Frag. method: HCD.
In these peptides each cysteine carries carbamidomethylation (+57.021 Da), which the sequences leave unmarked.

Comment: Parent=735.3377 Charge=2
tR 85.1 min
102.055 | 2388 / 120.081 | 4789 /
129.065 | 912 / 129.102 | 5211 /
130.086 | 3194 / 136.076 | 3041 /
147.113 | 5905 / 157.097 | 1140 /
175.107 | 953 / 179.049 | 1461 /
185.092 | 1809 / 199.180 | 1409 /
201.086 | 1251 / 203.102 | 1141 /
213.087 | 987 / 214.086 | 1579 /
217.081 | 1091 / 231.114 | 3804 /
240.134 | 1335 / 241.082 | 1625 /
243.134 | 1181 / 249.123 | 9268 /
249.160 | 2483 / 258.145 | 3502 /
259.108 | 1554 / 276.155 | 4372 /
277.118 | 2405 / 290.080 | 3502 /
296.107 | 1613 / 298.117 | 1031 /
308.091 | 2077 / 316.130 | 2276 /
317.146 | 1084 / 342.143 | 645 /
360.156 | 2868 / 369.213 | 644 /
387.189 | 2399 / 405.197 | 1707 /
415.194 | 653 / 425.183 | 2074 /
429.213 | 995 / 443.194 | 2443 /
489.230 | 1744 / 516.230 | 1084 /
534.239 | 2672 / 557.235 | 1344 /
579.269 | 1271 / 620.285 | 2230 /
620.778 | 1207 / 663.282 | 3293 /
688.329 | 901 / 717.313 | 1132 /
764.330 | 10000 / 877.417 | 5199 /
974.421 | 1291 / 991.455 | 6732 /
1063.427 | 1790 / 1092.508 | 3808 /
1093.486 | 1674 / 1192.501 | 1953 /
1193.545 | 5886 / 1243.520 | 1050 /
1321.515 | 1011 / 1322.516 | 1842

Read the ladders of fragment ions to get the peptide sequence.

The precursor has m/z 735.3377 and charge 2+, which gives a neutral mass of 1468.661 Da.

For the y series, read from the C-terminus and start from water plus a proton (19.018):
y1 147.113: +128.095 = K
y2 276.155: +129.042 = E
y3 405.197: +129.042 = E
y4 534.239: +129.042 = E
y5 663.282: +129.043 = E
y6 764.330: +101.048 = T
y7 877.417: +113.087 = L/I
y8 991.455: +114.038 = N
y9 1092.508: +101.053 = T
y10 1193.545: +101.037 = T
From the last y ion to the whole peptide (MH+): 276.12 = possibly E + F

Sequence with mass gaps: <gap 276.12>TTNLTEEEEK. L = Leu or Ile.

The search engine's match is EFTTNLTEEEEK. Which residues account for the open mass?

276.12 Da is EF, whose residues add up to 276.111.
Peptide mass: 1468.657 Da (calculated).

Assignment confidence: 99%
Matched peaks:
* 147.113 = y1+
* 276.155 = y2+
* 405.197 = y3+
* 534.239 = y4+
* 663.282 = y5+
* 764.330 = y6+
* 877.417 = y7+
* 991.455 = y8+
* 1092.508 = y9+
* 1193.545 = y10+
* 277.118 = b2+
* 129.102 = y1-H2O+
* 130.086 = y1-NH3+
* 258.145 = y2-H2O+
* 387.189 = y3-H2O+
* 516.230 = y4-H2O+
* 974.421 = y8-NH3+
* 259.108 = b2-H2O+
* 360.156 = b3-H2O+
* 688.329 = b6-H2O+
* 102.055 = a1+
* 249.123 = a2+
* 175.107 = TT-CO internal
* 185.092 = TT-H2O internal
* 203.102 = TT internal
* 317.146 = TTN internal
* 120.081 = imm F